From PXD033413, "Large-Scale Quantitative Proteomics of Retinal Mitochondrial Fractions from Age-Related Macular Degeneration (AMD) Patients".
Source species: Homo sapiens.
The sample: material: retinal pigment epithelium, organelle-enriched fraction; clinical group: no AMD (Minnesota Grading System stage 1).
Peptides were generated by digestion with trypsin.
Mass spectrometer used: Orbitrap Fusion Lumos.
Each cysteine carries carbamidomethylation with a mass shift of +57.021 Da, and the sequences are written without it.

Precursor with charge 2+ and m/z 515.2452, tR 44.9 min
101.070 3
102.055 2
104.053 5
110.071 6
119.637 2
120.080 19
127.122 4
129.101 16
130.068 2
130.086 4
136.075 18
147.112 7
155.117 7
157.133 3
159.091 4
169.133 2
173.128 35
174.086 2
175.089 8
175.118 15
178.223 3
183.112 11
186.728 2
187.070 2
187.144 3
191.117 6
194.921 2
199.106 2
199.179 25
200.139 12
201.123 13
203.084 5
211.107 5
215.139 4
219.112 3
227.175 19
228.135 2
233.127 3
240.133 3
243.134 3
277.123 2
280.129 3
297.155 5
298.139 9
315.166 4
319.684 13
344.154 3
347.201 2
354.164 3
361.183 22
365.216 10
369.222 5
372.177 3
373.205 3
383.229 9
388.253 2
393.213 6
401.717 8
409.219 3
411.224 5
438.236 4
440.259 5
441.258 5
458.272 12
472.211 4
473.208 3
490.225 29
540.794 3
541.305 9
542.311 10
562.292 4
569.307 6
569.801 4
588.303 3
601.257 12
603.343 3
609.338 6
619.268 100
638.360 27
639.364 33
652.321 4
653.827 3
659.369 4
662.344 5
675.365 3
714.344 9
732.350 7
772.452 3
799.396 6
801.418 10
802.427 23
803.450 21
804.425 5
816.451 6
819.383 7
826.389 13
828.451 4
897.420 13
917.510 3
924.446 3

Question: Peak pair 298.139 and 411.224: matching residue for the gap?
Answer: With a residue mass of 113.084, leucine or isoleucine (L/I) matches the gap of 113.085.

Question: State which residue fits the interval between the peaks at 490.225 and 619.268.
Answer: It works out to 129.043, which fits glutamate (E) (residue mass 129.043).

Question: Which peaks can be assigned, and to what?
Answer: y1 +R at 175.118; y3 +GE at 361.183; y4 +E at 490.225; y5 +E at 619.268; y6 +I at 732.350; y7 +S at 819.383; b2 +[-17.0265]-QV at 211.107; b3 +S at 298.139; b4 +I at 411.224; y3-NH3 at 344.154; y4-H2O at 472.211; y5-H2O at 601.257; y6-H2O at 714.344; b3-H2O at 280.129; b4-H2O at 393.213; a2 at 183.112; a4 at 383.229; int. IEE-H2O at 354.164; int. IEE at 372.177; immonium Q at 101.070; immonium E at 102.055

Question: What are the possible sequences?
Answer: [-17.0265]-QVSIEEGER
Confidence: 0.99
Also possible: none
Apparently also in the isolation window: IIYPTAPPR [z=2] - b2 at 227.175; y3 at 369.222; y4 at 440.259; y5 at 541.305; y6 at 638.360; y7 at 801.418